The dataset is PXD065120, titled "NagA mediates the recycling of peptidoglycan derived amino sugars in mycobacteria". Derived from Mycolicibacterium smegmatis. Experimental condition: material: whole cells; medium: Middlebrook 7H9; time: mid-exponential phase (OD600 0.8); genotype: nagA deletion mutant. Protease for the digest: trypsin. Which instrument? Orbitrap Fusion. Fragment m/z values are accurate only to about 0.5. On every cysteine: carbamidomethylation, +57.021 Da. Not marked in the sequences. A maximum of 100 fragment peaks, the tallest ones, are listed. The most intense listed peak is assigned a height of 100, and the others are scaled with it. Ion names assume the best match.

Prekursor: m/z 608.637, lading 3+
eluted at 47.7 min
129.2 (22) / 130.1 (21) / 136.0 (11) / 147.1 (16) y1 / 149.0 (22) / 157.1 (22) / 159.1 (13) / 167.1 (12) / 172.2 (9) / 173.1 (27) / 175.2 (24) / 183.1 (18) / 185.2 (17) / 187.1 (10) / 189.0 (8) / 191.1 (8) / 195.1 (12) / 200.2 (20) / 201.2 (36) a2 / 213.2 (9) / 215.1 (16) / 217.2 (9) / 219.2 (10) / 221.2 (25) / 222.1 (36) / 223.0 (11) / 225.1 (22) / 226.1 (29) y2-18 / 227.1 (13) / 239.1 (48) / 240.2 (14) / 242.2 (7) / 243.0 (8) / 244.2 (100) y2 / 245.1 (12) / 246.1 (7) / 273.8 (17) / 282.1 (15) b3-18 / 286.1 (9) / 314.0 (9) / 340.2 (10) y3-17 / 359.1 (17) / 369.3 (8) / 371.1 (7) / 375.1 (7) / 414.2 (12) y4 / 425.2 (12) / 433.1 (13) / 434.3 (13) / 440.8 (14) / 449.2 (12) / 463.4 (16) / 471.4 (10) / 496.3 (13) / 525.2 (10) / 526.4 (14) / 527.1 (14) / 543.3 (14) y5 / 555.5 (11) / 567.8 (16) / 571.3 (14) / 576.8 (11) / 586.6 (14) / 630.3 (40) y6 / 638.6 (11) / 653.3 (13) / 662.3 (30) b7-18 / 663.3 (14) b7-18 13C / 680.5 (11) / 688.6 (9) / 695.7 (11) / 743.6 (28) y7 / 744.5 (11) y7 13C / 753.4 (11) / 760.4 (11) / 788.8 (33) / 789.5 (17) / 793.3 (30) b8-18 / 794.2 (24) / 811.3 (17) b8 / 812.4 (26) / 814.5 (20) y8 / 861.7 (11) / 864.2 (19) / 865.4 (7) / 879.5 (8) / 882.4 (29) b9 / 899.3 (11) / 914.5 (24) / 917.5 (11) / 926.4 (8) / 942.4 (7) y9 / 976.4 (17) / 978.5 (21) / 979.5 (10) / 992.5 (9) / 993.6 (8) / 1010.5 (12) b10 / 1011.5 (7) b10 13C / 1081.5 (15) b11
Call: EVAEHGGMAQAISEGIPK
Reliability: fairly confident
Other candidates: EAVEHGGMAQAISEGIPK - doubtful
The order of two neighbouring residues is in doubt.
Bond coverage: 9 of 17
Species: Mycolicibacterium smegmatis
Precursor neutral mass: 1822.889 Da
Order taken from the database: E1-M8, G15-I16